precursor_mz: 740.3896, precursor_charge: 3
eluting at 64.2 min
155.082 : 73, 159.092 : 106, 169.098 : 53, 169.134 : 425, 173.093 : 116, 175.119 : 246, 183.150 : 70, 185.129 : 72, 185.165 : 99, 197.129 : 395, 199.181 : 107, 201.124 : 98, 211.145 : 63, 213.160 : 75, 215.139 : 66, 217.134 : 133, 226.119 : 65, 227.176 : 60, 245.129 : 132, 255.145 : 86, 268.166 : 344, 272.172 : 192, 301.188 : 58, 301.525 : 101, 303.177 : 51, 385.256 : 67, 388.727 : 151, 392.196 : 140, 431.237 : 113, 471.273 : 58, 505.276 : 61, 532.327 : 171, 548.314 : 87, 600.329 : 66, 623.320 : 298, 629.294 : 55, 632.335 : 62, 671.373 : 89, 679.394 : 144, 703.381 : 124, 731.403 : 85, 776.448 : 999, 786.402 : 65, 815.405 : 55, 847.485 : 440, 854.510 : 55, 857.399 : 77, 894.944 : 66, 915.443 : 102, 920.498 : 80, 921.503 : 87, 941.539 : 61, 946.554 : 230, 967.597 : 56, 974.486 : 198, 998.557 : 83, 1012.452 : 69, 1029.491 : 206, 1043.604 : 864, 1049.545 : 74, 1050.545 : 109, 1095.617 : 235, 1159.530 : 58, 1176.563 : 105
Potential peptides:
1. ATLDKAADENFPVAPFFLPR [99%]
Modifications: none; Chemical formula: C104H155N25O29; Monoisotopic mass: 2218.1423 Da; Matched intensity: 67%; Backbone bonds with an ion: 14 of 19; Protein: Squalene synthase HpnC (hpnC, A0ABY6IFI7); Residues: 11-30
Peak annotations:
b2-H2O 155.082
int AP 169.098
int PV-CO 169.134
b2 173.093
y1 175.119
int LP-CO 183.150
int PV 197.129
int LP 211.145
int TL 215.139
int FP-CO 217.134
int FP 245.129
y2-NH3 255.145
b3-H2O 268.166
y2 272.172
y3 385.256
y6^2+ 388.727
int PFF 392.196
y4 532.327
b7 671.373
y5 679.394
y6 776.448
b8 786.402
y7 847.485
b9 915.443
y8 946.554
b10-NH3 1012.452
b10 1029.491
y9 1043.604
b11-NH3 1159.530
b11 1176.563

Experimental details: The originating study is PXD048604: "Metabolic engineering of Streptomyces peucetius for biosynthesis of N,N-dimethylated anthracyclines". The sample was taken from Streptomyces peucetius subsp. caesius. Protease for the digest: trypsin. Instrument and fragmentation method: Q Exactive HF, HCD.